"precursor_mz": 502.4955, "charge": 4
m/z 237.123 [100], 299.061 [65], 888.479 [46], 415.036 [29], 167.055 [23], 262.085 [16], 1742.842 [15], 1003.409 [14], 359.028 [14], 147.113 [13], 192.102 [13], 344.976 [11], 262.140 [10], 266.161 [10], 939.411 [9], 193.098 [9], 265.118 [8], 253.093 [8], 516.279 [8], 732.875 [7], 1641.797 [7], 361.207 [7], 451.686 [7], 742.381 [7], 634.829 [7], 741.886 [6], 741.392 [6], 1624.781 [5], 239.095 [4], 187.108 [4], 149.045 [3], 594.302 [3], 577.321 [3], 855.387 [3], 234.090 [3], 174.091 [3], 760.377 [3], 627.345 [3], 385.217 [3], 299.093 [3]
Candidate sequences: {"TYTC(cam)NVDHKPSNTKVDK": 0.99}
Elemental formula: C84H135N25O30S
Theoretical neutral mass: 2005.9527 Da
Error: +0.1 ppm
Intensity explained: 54%
Observed mass: 2005.953 Da
Order not fixed by the main ion series: T1-Y2, N5-V6, H8-K9, P10-K14
What each peak is:
m/z 147.113: y1
m/z 234.090: int TC(cam)-CO
m/z 237.123: a2
m/z 253.093: int DH
m/z 262.085: int TC(cam)
m/z 262.140: y2
m/z 265.118: b2
m/z 266.161: int HK
m/z 361.207: y3
m/z 385.217: y10³⁺
m/z 577.321: y10²⁺
m/z 627.345: int PSNTKV
m/z 634.829: y11²⁺
m/z 732.875: y13-NH3²⁺
m/z 741.392: y13²⁺
m/z 888.479: y8
m/z 1624.781: y14-NH3
m/z 1641.797: y14
m/z 1742.842: y15

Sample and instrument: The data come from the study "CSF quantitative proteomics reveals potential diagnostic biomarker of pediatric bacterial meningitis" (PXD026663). Origin (species): Homo sapiens. The sample: material: cerebrospinal fluid. The protease used was trypsin. Measured on Q Exactive. Processing: isotope clusters collapsed and converted to charge 1; other peaks left as measured.